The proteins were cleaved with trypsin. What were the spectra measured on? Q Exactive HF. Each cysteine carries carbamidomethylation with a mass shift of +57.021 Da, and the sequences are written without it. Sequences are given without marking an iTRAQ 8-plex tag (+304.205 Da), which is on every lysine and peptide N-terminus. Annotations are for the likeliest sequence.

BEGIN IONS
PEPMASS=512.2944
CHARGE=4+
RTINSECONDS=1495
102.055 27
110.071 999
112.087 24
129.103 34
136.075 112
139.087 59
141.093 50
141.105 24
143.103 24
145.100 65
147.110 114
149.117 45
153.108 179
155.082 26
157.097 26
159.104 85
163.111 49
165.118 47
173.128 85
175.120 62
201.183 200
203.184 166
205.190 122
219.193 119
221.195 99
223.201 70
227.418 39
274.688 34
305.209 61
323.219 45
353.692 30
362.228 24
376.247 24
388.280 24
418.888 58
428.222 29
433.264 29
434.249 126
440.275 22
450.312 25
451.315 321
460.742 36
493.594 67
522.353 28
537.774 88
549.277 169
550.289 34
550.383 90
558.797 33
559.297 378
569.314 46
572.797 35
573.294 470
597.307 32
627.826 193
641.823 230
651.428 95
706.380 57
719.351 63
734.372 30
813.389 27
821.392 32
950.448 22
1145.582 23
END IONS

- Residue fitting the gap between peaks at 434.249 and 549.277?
  Subtraction gives 115.028, which matches the residue mass of aspartate (D) (115.027).

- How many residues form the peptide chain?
  The peptide is 13 residues long.

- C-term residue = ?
  Lysine [K].

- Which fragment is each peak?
    451.315 y1 +K
  550.383 y2 +V
  651.428 y3 +T
  434.249 b1 +E
  549.277 b2 +D
  460.742 b5²⁺ +SQR
  537.774 b7²⁺ +PG
  1145.582 b8 +A
  573.294 b8²⁺
  641.823 b9²⁺ +H
  428.222 b9³⁺
  155.082 internal PG
  102.055 imm. E
  110.071 imm. H
  112.087 imm. R-NH3
  305.209 tag ion

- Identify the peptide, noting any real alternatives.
  EDSQRPGAHLTVK, 0.99

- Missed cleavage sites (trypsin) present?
  There are none.

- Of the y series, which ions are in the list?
  y1, y2 and y3.

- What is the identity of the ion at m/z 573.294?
  You are looking at b8²⁺ at m/z 573.294, which corresponds to the first 8 residues (EDSQRPGA), charge 2+.

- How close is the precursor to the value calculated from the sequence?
  Calc. m/z 512.2943, error +0.3 ppm.